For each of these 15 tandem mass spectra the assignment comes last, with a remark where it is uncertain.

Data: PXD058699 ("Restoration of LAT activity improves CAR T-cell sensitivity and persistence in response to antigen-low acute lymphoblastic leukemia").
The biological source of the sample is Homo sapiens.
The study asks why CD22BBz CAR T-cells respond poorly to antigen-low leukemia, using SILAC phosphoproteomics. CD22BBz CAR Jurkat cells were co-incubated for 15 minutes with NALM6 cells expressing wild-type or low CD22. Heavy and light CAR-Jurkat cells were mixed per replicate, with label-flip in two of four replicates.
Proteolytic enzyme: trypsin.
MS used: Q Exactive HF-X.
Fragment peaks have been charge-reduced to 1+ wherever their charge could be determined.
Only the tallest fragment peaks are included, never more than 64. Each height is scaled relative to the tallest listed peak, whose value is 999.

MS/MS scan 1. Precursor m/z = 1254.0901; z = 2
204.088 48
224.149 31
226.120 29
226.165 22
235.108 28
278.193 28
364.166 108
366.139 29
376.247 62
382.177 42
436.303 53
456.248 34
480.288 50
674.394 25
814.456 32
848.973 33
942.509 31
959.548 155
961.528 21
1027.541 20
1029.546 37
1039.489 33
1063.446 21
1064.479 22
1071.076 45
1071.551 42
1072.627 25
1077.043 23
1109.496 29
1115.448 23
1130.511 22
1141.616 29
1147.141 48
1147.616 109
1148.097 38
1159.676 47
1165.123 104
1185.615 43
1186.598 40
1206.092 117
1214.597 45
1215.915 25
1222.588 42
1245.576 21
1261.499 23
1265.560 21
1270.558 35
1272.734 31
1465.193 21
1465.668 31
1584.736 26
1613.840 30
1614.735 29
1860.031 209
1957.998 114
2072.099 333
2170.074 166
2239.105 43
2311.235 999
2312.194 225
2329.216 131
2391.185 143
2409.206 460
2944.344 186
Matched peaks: y4 at 480.29, y8 at 959.55, y9 +L at 1072.63, y17 at 1958.00, y19 +PD at 2170.07, y16-98^2+ at 848.97, y17-98 at 1860.03, y19-98 at 2072.10, y20-98 at 2239.11, p-17^2+ at 1245.58
Proposed peptide: LGS(ph)PDYGNS(ph)ALLSLPGYR(+6)PTTR(+6) - medium, 70%; or LGS(ph)PDYGNSALLS(ph)LPGYR(+6)PTTR(+6) - very low, 20%
The peaks do not settle the modification site.
Protein: Nuclear mitotic apparatus protein 1 (NUMA1, Q14980)

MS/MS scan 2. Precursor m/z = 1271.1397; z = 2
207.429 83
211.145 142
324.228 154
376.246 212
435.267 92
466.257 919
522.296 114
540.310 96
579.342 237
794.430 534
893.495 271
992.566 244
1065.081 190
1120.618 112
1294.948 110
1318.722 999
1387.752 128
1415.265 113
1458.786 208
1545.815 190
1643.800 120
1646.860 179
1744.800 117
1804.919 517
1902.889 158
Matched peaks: y4 at 466.26, y5 +L at 579.34, y7 +SQ at 794.43, y8 +V at 893.50, y9 +V at 992.57, y10 +Q at 1120.62, y12 +PT at 1318.72, y15 +SAS(ph) at 1643.80, y18 +SAT at 1902.89, y13-98 at 1387.75, y14-98 at 1458.79, y15-98 at 1545.82, y16-98 at 1646.86, y18-98 at 1804.92, int(PL) at 211.15, int(PLL) at 324.23
Proposed peptide: VSEPLLSATSAS(ph)PTQVVSQLPMGR(+6) - high, 99%
Error: -0.2 ppm
Backbone bonds with an ion: 9 of 23
Protein: Myocardin-related transcription factor A (MRTFA, Q969V6)
Residues whose order the peaks leave open: V1-L6, S7-T9, S10-S12, P13-T14, S18-Q19, P21-R24

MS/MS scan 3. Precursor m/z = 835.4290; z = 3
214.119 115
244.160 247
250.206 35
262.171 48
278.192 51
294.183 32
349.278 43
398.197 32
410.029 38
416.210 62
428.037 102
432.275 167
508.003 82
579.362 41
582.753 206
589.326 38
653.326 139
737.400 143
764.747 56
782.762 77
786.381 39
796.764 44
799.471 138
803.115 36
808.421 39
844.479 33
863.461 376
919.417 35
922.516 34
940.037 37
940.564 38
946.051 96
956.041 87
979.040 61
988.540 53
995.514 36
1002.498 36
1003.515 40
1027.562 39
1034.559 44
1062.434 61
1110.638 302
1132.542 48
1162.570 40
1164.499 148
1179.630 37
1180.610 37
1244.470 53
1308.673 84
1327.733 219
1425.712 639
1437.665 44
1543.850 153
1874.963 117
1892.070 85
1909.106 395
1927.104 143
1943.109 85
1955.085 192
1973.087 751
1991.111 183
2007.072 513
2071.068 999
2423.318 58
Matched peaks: nothing assigned
Proposed peptide: none found

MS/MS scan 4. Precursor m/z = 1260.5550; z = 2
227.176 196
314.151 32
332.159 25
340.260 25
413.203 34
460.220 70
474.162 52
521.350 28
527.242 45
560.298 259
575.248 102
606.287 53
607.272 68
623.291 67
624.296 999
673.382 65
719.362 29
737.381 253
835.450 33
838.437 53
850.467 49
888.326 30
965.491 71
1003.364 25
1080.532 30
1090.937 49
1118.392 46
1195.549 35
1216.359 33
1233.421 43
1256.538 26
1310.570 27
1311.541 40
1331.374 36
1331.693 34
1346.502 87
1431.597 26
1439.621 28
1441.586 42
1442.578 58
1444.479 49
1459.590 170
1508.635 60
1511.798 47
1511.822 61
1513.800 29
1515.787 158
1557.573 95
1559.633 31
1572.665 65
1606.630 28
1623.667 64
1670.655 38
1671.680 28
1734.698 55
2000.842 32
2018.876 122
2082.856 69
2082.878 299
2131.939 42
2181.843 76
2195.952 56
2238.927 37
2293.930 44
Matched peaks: y3 +M(ox)DK(+4) at 413.20, y4 +N at 527.24, y5 +P at 624.30, y6 +L at 737.38, y7 +I at 850.47, y8 +D at 965.49, y9 +D at 1080.53, y10 +D at 1195.55, y11 +D at 1310.57, y12 +E at 1439.62, y13 +S(ph) at 1606.63, y18^2+ at 1090.94, y19 +L at 2293.93, b2 +IL at 227.18, b3 +L at 340.26, b14 at 1670.66, y5-64 at 560.30, y5-18 at 606.29, y5-17 at 607.27, y6-64 at 673.38, y6-18 at 719.36, y13-98 at 1508.64, y14-98 at 1623.67, y18-98 at 2082.88, y19-98 at 2195.95, b14-98 at 1572.67, int(PSF-18) at 314.15, int(PSF) at 332.16, int(PSFQ) at 460.22, int(PSFQD) at 575.25
Proposed peptide: ILLPSFQDS(ph)EDDDDILPNM(ox)DK(+4) - high, 98%
Error: -0.4 ppm
Backbone bonds with an ion: 13 of 20
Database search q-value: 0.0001
Protein: Mis18-binding protein 1 (MIS18BP1, Q6P0N0)
Residues whose order the peaks leave open: P4-D8, M19-K21

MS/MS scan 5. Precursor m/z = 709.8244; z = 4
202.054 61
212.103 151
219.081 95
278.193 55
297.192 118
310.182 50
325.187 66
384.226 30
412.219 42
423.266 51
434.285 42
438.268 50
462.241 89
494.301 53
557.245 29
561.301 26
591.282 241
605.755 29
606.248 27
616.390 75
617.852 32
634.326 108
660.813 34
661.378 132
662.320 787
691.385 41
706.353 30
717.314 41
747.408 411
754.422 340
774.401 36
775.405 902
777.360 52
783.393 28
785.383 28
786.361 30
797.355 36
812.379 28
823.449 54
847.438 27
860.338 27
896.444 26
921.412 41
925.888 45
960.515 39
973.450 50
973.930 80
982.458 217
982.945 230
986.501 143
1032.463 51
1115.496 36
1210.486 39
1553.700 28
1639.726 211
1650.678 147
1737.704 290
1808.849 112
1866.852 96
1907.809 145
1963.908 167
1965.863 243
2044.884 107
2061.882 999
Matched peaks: y2 +ER(+6) at 310.18, y3 +L at 423.27, y4 +A at 494.30, y6 +PY at 754.42, y7 +S(ph) at 921.41, y9 +GH at 1115.50, y13^2+ at 717.31, y15 +GC(cam) at 1650.68, y16 +S at 1737.70, y17^2+ +L at 925.89, y18 +G at 1907.81, y20 +PG at 2061.88, b4 at 462.24, b5 +E at 591.28, b6 +A at 662.32, b7 +L at 775.41, b10 +PGG at 986.50, y7-98 at 823.45, y16-98 at 1639.73, y19-98 at 1866.85, y20-98 at 1963.91, y20-98^2+ at 982.46, a6 at 634.33, a7 at 747.41, int(PGG) at 212.10, int(LPGG) at 325.19, int(PGGLS) at 412.22
Proposed peptide: R(+6)SPDEALPGGLSGC(cam)SSGSGHS(ph)PYALER(+6) - high, 99%
Error: -0.0 ppm
Backbone bonds with an ion: 15 of 26
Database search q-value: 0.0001
Protein: Protein PRRC2B (PRRC2B, Q5JSZ5)
Residues whose order the peaks leave open: R1-D4, P8-G9, G13-C14, S15-S18, G19-H20, P22-Y23, E26-R27

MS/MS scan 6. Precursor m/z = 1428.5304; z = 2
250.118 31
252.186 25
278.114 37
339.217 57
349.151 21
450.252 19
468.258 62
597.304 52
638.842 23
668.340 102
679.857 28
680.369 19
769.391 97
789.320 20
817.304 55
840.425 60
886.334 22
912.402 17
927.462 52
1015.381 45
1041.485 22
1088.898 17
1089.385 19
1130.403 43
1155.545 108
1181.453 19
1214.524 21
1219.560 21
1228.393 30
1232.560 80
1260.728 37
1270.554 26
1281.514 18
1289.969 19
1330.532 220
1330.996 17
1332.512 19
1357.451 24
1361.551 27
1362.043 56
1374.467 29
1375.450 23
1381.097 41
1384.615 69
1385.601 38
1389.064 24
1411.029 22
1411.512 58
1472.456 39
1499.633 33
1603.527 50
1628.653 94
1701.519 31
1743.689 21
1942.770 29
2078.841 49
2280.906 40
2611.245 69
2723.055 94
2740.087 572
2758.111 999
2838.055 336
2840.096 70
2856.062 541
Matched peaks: y2 +TK(+4) at 252.19, y3 +S at 339.22, y4 +E at 468.26, y5 +E at 597.30, y6 +A at 668.34, y7 +T at 769.39, y8 +A at 840.43, y9 +S at 927.46, y10 +N at 1041.49, y11 +N at 1155.55, y12 +D at 1270.55, y13 +N at 1384.62, y14 +D at 1499.63, y15 +E at 1628.65, y16 +D at 1743.69, y19^2+ +HS(ph)E at 1088.90, y23^2+ at 1289.97, b2 +NY at 278.11, b3 +A at 349.15, b7 at 817.30, b10 +S(ph)ED at 1228.39, b12 +ED at 1472.46, b14 +ND at 1701.52, b20^2+ at 1130.40, y4-18 at 450.25, y19-98 at 2078.84, y21-98 at 2280.91, b8-98 at 886.33, b9-98 at 1015.38, b12-98 at 1374.47, b14-98 at 1603.53, a2 at 250.12, a7 at 789.32, p at 2856.06
Proposed peptide: NYAESDHS(ph)EDEDNDNNSATAEESTK(+4) - high, 98%
Error: -0.1 ppm
Backbone bonds with an ion: 19 of 24
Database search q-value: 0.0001
Protein: Arginine-glutamic acid dipeptide repeats protein (RERE, Q9P2R6)
Residues whose order the peaks leave open: N1-Y2, E4-D6, S8-E9, T24-K25

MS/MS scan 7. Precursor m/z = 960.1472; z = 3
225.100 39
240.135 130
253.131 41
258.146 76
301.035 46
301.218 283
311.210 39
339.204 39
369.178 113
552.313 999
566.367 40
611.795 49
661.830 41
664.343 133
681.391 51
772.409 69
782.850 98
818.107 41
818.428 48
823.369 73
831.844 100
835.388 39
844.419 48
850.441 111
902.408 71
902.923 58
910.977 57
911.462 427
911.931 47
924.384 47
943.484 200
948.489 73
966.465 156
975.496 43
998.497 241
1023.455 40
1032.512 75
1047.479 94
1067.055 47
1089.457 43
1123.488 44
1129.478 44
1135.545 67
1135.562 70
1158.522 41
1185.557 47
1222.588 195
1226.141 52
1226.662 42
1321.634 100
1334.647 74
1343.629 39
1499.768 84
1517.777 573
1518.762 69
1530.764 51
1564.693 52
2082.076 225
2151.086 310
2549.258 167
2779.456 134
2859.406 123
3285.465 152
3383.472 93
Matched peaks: y4 at 552.31, y7 +PFD at 911.46, y8 +S at 998.50, y9 +H at 1135.55, y10 +S at 1222.59, y10^2+ at 611.80, y11 +V at 1321.63, y13 +PV at 1517.78, y17^2+ at 943.48, y19 +PV at 2082.08, y23 at 2549.26, y13-18 at 1499.77, y20-98 at 2151.09, y23-98^2+ at 1226.14, b9-18 at 975.50, int(SH) at 225.10, int(PAK(+4)) at 301.22, int(PGVD) at 369.18, int(PAK(+4)S(ph)PV) at 664.34
Proposed peptide: ESIPAK(+4)S(ph)PVPGVDPVVSHSPFDPHHR(+6) - medium, 80%; or ES(ph)IPAK(+4)SPVPGVDPVVSHSPFDPHHR(+6) - very low, 5%
The peaks do not settle the modification site.
Protein: Nuclear receptor corepressor 1 (NCOR1, O75376)

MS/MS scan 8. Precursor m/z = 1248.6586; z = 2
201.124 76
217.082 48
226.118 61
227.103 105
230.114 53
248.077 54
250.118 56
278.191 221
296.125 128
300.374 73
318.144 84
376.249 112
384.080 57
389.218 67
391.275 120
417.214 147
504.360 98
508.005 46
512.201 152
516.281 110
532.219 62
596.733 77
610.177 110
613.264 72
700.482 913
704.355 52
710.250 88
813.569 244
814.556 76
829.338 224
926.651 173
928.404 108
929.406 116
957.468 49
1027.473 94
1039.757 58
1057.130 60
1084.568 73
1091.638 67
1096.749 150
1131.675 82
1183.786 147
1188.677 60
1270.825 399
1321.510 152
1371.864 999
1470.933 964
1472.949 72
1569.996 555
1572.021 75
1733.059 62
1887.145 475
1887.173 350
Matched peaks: y2 +PR(+6) at 278.19, y3 +L at 391.28, y4 +L at 504.36, y6 +PV at 700.48, y7 +L at 813.57, y8 +L at 926.65, y10 +GL at 1096.75, y11 +S at 1183.79, y12 +S at 1270.83, y13 +T at 1371.86, y14 +V at 1470.93, y15 +V at 1570.00, y16 +Y at 1733.06, y18 +PG at 1887.15, y20^2+ +PE at 1057.13, b2 +SE at 217.08, b3 +S(ph) at 384.08, b5 +PE at 610.18, y21-98^2+ at 1091.64, b5-98 at 512.20, b8-98 at 829.34, b9-98 at 928.40, b10-98 at 1027.47, int(VT) at 201.12, int(PE) at 227.10, int(PGY) at 318.14, int(PGYV) at 417.21, int(PGYVV) at 516.28, b9-98 13C at 929.41
Proposed peptide: SES(ph)PEPGYVVTSSGLLLPVLLPR(+6) - fairly high, 95%
Error: +0.3 ppm
Backbone bonds with an ion: 16 of 22
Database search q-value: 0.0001
Protein: Alsin (ALS2, Q96Q42)
Residues whose order the peaks leave open: S1-E2, P4-E5, P6-G7, G14-L15, P18-V19, P22-R23

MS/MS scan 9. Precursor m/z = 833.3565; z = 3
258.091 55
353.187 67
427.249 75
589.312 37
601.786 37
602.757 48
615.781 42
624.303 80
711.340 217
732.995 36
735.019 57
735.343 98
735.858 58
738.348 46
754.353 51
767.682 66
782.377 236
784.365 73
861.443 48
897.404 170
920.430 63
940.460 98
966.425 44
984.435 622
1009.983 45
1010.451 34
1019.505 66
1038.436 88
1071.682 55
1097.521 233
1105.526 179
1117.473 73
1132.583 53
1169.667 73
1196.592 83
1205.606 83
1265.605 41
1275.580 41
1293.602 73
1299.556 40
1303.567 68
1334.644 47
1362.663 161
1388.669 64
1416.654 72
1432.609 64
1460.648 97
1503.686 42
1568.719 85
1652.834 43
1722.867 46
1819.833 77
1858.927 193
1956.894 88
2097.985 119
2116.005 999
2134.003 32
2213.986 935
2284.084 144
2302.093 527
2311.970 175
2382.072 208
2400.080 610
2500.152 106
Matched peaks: y3 +GDR(+6) at 353.19, y6 +AAE at 624.30, y7 +S at 711.34, y8 +A at 782.38, y9 +D at 897.40, y10 +S at 984.44, y11 +I at 1097.52, y12 +V at 1196.59, y14 +PS(ph) at 1460.65, b8 at 1038.44, y10-18 at 966.43, y13-98 at 1265.61, y14-98 at 1362.66, y16-98 at 1652.83, y17-18 at 1819.83, y18-18 at 1956.89, y20-98 at 2134.00, y20-18 at 2213.99, b8-98 at 940.46, b9-18 at 1117.47, b10-98^2+ at 602.76, b11-98 at 1303.57, b12-98 at 1416.65, b13-98 at 1503.69, int(PC(cam)) at 258.09
Proposed peptide: VS(ph)PC(cam)HSR(+6)QPS(ph)VISDASAAEGDR(+6) - low, 55%; or VSPC(cam)HS(ph)R(+6)QPS(ph)VISDASAAEGDR(+6) - low, 40%
The peaks do not settle the modification site.
Protein: Kazrin (KAZN, Q674X7)

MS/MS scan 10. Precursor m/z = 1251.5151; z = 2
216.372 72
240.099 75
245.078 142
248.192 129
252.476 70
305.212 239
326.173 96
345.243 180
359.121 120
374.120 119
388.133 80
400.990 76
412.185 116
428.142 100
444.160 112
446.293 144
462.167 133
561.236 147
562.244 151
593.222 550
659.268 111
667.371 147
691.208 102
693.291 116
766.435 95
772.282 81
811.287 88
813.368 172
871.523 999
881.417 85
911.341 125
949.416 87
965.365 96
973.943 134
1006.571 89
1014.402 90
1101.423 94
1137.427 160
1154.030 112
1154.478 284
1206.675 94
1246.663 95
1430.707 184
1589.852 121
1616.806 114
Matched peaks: y2 +PK(+4) at 248.19, y3 +G at 305.21, y9 at 871.52, b2 +DE at 245.08, b3 +E at 374.12, y15-17 at 1430.71
Proposed peptide: DEEQS(ph)EADAGSGPPT(ph)PGPTTLGPK(+4) - low, 50%; or DEEQSEADAGS(ph)GPPT(ph)PGPTTLGPK(+4) - very low, 30%; or DEEQS(ph)EADAGS(ph)GPPTPGPTTLGPK(+4) - very low, 5%
The peaks do not settle the modification site.
Protein: Helicase SRCAP (SRCAP, Q6ZRS2)

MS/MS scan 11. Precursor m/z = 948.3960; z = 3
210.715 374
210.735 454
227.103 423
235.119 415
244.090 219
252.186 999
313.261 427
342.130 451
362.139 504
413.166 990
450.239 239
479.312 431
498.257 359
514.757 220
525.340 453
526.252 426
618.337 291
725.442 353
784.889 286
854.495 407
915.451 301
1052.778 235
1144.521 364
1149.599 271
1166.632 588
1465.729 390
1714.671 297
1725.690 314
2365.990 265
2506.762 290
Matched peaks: y2 +TK(+4) at 252.19, y4 +NI at 479.31, y6 +FV at 725.44, y7 +E at 854.50, y10 +PSQ at 1166.63, b3 +DVM(ox) at 362.14, y10-17 at 1149.60, y11-98^2+ at 618.34, y13-98 at 1465.73
Proposed peptide: DVM(ox)SDETNNEETES(ph)PSQEFVNITK(+4) - fairly high, 85%
Error: -0.6 ppm
Backbone bonds with an ion: 6 of 23
Protein: Microtubule-associated protein 1B (MAP1B, P46821)
Residues whose order the peaks leave open: D1-M3, S4-S14, P15-Q17, F19-V20, N21-I22, T23-K24

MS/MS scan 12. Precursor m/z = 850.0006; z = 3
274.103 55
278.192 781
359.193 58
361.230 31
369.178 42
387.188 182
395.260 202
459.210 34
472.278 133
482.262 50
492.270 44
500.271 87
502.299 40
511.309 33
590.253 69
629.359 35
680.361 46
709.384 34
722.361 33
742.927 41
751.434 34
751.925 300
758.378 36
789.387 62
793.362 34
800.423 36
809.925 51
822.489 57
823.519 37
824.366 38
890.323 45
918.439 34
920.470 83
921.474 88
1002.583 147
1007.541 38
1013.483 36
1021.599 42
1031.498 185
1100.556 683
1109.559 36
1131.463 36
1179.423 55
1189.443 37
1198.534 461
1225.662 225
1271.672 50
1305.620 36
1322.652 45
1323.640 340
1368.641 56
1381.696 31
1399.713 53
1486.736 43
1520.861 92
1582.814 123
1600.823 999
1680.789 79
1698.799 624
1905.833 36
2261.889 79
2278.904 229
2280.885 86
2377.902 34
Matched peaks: y3 +PFK(+4) at 395.26, y5 +SF at 629.36, y6 +C(cam) at 789.39, y7 +E at 918.44, y20 at 2377.90, y20^2+ at 1189.44
Proposed peptide: AVSGYQSHDDSSDNS(ph)EC(cam)SFPFK(+4) - very low, 30%; or AVSGYQSHDDSS(ph)DNSEC(cam)SFPFK(+4) - very low, 10%; or AVSGYQSHDDS(ph)SDNSEC(cam)SFPFK(+4) - very low, 10%; or AVSGY(ph)QSHDDSSDNSEC(cam)SFPFK(+4) - very low, 5%
The peaks do not settle the modification site.

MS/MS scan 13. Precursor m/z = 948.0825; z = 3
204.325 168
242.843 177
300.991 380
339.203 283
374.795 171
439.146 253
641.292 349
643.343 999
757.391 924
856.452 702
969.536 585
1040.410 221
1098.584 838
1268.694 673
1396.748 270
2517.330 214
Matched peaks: y6 at 643.34, y7 +N at 757.39, y8 +V at 856.45, y9 +I at 969.54, y10 +E at 1098.58, y12 +GL at 1268.69, y13 +Q at 1396.75, int(PLQ) at 339.20
Proposed peptide: SSGTAS(ph)S(ph)VAFT(ph)PLQGLEIVNPQAAEK - very low, 10%; or SS(ph)GTAS(ph)SVAFT(ph)PLQGLEIVNPQAAEK - very low, 10%; or SS(ph)GTASS(ph)VAFT(ph)PLQGLEIVNPQAAEK - very low, 10%; or S(ph)SGTASS(ph)VAFT(ph)PLQGLEIVNPQAAEK - very low, 10%
The peaks do not settle the modification site.

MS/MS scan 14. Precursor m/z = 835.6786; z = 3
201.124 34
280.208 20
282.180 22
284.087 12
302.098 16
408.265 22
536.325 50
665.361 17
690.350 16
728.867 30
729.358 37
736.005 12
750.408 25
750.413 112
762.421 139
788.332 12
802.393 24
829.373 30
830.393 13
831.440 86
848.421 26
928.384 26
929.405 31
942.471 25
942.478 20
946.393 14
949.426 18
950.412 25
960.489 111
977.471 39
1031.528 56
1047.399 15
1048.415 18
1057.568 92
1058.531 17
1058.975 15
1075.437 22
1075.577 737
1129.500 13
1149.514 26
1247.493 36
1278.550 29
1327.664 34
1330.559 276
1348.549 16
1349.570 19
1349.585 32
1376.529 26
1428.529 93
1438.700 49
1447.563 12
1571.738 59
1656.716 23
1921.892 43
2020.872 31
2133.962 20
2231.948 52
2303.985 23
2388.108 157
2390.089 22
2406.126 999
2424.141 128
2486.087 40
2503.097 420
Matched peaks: y2 +VR(+6) at 280.21, y3 +Q at 408.27, y4 +Q at 536.33, y5 +E at 665.36, y6 +P at 762.42, y7 +S(ph) at 929.41, y9 +AE at 1129.50, b6 at 788.33, b8 +SA at 946.39, b9 +E at 1075.44, b11 +GD at 1247.49, b12 +E at 1376.53, b13 +A at 1447.56, y7-98 at 831.44, y8-98 at 960.49, y9-98 at 1031.53, b6-98 at 690.35, b8-98 at 848.42, b8-18 at 928.38, b9-98 at 977.47, b11-98 at 1149.51, b12-98 at 1278.55, b13-98 at 1349.59
Proposed peptide: T(ph)LR(+6)ESDSAEGDEAES(ph)PEQQVR(+6) - low, 50%; or TLR(+6)ES(ph)DSAEGDEAES(ph)PEQQVR(+6) - low, 45%
The peaks do not settle the modification site.
Protein: DENN domain-containing protein 1A (DENND1A, Q8TEH3)

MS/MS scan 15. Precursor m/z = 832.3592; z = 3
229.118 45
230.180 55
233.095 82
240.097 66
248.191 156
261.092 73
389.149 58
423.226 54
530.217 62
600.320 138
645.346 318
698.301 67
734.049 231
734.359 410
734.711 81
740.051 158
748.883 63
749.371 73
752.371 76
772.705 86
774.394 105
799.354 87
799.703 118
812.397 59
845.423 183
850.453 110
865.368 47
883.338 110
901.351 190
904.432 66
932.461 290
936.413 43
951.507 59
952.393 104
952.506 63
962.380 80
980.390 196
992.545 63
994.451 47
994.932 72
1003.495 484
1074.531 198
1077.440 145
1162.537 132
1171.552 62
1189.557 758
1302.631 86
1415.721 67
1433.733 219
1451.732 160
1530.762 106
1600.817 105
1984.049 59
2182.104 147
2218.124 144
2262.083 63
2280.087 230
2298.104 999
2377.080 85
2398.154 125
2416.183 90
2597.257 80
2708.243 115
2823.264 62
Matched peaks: y5 at 645.35, y6 +E at 774.39, y7 +A at 845.42, y8 +S at 932.46, y9 +A at 1003.50, y10 +A at 1074.53, y11 +D at 1189.56, y12 +I at 1302.63, y14^2+ +PP at 748.88, y11-18 at 1171.55, b9-98 at 901.35, p-98^3+ at 799.70, int(PPID) at 423.23
Proposed peptide: TATC(cam)HSSSS(ph)PPIDAASAEPYGFR(+6) - very low, 30%; or T(ph)ATC(cam)HSSSSPPIDAASAEPYGFR(+6) - very low, 15%; or TATC(cam)HS(ph)SSSPPIDAASAEPYGFR(+6) - very low, 15%; or TATC(cam)HSS(ph)SSPPIDAASAEPYGFR(+6) - very low, 10%
The peaks do not settle the modification site.